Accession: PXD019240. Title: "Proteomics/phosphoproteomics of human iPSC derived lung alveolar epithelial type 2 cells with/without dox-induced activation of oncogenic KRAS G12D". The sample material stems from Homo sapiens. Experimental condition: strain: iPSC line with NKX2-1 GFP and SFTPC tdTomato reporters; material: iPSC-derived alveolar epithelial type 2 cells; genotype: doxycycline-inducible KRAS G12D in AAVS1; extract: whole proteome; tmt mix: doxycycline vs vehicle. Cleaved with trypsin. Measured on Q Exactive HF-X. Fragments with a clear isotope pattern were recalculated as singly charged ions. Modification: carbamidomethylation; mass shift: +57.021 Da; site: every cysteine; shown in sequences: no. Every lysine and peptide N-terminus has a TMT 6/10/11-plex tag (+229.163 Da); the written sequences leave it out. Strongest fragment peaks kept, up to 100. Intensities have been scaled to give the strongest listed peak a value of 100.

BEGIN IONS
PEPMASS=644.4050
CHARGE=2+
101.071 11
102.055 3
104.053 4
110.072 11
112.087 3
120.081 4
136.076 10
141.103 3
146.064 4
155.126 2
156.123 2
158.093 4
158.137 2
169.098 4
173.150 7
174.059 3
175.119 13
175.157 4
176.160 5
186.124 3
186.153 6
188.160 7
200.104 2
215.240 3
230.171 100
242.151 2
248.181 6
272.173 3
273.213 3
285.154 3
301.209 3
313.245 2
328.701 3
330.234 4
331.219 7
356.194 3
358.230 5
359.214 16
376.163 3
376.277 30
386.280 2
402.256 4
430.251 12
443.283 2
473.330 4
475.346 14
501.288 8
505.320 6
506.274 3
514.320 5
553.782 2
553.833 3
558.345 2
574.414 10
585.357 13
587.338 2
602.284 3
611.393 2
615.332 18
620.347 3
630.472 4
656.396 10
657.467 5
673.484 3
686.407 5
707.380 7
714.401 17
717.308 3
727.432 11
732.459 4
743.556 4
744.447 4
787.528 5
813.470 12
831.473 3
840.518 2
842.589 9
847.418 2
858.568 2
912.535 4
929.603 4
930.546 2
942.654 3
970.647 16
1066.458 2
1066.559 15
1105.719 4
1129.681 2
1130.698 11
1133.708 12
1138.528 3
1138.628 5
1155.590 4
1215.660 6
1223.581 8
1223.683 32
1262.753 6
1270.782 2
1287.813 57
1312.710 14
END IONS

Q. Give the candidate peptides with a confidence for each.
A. EAANVVVK
ID confidence: firm
Next best: nothing close

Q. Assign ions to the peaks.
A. 376.277: y1 | 475.346: y2 | 574.414: y3 | 673.484: y4 | 787.528: y5 | 858.568: y6 | 929.603: y7 | 359.214: b1 | 430.251: b2 | 501.288: b3 | 615.332: b4 | 714.401: b5 | 813.470: b6 | 912.535: b7 | 331.219: a1 | 402.256: a2 | 587.338: a4 | 686.407: a5 | 1287.813: prec | 356.194: AANV internal | 102.055: imm. E | 230.171: cleaved tag